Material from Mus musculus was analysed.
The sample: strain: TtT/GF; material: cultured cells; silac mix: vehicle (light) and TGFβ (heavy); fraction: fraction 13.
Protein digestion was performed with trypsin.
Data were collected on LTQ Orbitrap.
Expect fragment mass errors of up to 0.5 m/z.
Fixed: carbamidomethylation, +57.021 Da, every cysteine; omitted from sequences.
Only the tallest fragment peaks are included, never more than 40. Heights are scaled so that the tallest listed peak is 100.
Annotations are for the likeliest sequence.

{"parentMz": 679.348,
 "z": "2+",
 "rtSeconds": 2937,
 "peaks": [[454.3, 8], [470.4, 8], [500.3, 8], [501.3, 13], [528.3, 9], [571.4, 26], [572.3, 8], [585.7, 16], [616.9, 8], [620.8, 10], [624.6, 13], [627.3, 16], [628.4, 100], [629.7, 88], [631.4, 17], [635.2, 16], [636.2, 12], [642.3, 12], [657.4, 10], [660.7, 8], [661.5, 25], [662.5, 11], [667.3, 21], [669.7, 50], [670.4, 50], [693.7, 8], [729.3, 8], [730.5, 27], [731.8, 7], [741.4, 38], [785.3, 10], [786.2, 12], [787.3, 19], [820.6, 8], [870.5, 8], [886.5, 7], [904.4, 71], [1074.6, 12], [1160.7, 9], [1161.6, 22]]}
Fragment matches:
y4: 571.4
y5: 628.4
y6: 741.4
y7: 904.4
y9: 1074.6
y10: 1161.6
y11++: 629.7
b5: 454.3
b7: 730.5
y7-H2O: 886.5
y8-H2O++: 500.3
b9-H2O: 870.5
precursor-H2O++: 670.4
y4 isotope: 572.3
Peptide call: VPSGLYLGTCER[Label:13C(6)]
Confidence in the match: very strong
PTMs: a heavy SILAC label on R12; Chemical formula: C52[13C]6H94N16O19S; Share of listed intensity explained: 57%; Bonds covered: 7 of 11; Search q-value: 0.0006; Species: Mus musculus; Observed mass: 1356.681 Da; Order not fixed by the main ion series: G4-L5, T9-R12